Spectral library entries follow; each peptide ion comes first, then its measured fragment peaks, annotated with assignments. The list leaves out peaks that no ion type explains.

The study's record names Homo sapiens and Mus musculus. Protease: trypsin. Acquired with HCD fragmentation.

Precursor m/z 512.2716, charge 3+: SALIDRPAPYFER
120.081 | 100 "immonium F"
131.081 | 41 "a2"
688.871 | 40 "y11++"
632.327 | 38 "y10++"
136.075 | 27 "immonium Y"
159.076 | 23 "b2"
175.118 | 16 "y1"
575.789 | 14 "y9++"
518.271 | 12 "y8++"
879.435 | 9 "y7"
226.120 | 6 "y3++"
112.087 | 6 "immonium R-NH3"
724.387 | 4 "y12++"
Est. probability: 99%